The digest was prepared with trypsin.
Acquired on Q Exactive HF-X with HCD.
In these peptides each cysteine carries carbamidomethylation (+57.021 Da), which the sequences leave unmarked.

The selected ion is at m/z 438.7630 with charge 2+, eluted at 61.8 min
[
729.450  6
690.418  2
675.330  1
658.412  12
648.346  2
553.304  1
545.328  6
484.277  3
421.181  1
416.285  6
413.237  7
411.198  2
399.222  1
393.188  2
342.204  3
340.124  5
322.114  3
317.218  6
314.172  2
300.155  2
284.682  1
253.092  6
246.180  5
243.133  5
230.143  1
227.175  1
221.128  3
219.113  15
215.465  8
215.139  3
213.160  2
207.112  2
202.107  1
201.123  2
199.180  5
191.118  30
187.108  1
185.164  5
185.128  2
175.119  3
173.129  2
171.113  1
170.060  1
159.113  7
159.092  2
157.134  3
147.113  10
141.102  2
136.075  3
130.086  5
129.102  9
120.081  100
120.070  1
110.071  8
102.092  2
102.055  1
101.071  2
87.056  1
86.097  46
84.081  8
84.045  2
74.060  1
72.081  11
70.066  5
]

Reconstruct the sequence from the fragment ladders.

The neutral mass calculated from the precursor m/z 438.7630 and charge 2+ is 875.511 Da.

y-ion series, C-terminus onward, starting at 19.018 (water plus a proton):
y1 147.113: +128.095 = K
y2 246.180: +99.067 = V
y3 317.218: +71.038 = A
y4 416.285: +99.067 = V
y5 545.328: +129.043 = E
y6 658.412: +113.084 = L/I
y7 729.450: +71.038 = A
From the final y ion to the whole peptide (MH+): 147.07 = F

Calculated mass 875.512 Da; matched peptide FALEVAVK. The steps do not tell L from I, so the letters chosen there are not shown by the ladders.

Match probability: 99%
Assignments:
72.081: V immonium
84.045: E-H2O immonium
84.081: K-NH3 immonium
86.097: L/I immonium
102.055: E immonium
120.081: F immonium
129.102: y1-H2O
130.086: y1-NH3
147.113: y1
157.134: int. AL-CO
171.113: int. VA
185.128: int. AL
191.118: a2
215.139: int. LE-CO
219.113: b2
243.133: int. LE
246.180: y2
300.155: int. EVA
314.172: int. ALE
317.218: y3
342.204: int. LEV
399.222: int. EVAV
413.237: int. ALEV
416.285: y4
545.328: y5
658.412: y6
729.450: y7